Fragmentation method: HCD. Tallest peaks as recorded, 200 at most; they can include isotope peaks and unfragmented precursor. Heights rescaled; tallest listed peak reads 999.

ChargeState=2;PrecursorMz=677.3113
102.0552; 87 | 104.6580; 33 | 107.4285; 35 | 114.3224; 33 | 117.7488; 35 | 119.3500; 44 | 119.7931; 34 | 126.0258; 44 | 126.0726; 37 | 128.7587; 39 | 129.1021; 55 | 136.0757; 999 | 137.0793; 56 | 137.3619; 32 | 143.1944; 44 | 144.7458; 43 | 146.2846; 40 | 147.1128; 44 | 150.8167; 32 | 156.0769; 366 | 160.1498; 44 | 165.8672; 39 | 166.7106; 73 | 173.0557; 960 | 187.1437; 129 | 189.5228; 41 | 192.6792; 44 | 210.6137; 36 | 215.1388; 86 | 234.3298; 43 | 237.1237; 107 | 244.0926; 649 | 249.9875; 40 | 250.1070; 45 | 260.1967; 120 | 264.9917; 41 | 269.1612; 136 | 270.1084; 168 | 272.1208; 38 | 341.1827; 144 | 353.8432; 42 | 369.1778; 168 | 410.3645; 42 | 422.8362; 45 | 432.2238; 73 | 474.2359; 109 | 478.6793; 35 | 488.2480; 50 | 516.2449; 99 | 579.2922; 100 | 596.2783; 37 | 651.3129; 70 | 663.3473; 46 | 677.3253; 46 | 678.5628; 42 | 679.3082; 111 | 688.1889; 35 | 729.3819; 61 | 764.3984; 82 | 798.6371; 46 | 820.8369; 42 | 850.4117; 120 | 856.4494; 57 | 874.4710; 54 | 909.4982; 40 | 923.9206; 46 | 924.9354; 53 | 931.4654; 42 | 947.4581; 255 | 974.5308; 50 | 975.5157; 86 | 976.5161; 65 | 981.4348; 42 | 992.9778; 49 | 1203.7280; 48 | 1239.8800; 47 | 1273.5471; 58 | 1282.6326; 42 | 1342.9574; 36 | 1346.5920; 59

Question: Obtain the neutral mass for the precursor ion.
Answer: The m/z less the proton mass (1.00728), all multiplied by 2, is 1352.608 Da.

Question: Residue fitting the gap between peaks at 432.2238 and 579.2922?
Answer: The gap equals 147.0684 and corresponds to phenylalanine (F), which has a residue mass of 147.0684.

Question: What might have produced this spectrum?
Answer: [+43.0058]-EAYPGDVFYLH
Match confidence: high, 99%

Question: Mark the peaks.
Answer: imm. Y (136.0757) | b1 (173.0557) | b2 (244.0926) | y1 (156.0769) | y8 (947.4581) | int. PGD (270.1084) | int. PGDV (369.1778) | y2 (269.1612) | y7 (850.4117) | int. PGDVFY (679.3082) | y8++ (474.2359) | y4 (579.2922) | int. PGDVF (516.2449) | imm. E (102.0552) | y3 (432.2238) | imm. Y iso1 (137.0793)

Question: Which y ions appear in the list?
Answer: y1, y2, y3, y4, y7 and y8.

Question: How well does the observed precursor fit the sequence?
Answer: Calc. m/z 677.3091, error +3.2 ppm.